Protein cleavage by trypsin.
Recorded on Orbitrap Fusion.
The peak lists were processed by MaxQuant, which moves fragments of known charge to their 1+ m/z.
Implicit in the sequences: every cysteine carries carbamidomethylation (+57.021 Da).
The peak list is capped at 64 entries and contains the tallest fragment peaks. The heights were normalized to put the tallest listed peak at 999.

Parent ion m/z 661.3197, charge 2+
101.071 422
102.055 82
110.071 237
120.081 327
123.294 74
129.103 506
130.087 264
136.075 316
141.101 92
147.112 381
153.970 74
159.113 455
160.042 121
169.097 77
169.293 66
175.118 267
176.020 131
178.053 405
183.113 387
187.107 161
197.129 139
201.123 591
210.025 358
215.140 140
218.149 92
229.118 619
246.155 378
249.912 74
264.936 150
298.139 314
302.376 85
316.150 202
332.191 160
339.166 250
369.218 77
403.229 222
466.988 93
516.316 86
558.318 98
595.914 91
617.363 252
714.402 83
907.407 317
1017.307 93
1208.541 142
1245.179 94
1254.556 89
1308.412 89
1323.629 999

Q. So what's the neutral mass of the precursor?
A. Taking the proton mass 1.00728 off the m/z and then multiplying by 2 gives 1320.625 Da.

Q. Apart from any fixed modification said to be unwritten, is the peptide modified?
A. Yes. On the peptide: oxidation on M7.

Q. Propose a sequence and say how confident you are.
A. IDSVEDM[Oxidation]LANAK
Assignment confidence: firm

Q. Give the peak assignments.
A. 229.118 = b2 | 201.123 = a2 | 129.103 = y1-18 | 147.112 = y1 | 907.407 = y8 | 298.139 = b3-18 | 130.087 = y1-17 | 403.229 = y4 | 316.150 = b3 | 332.191 = y3 | 1208.541 = y11 | 218.149 = y2 | 516.316 = y5 | 102.055 = imm. E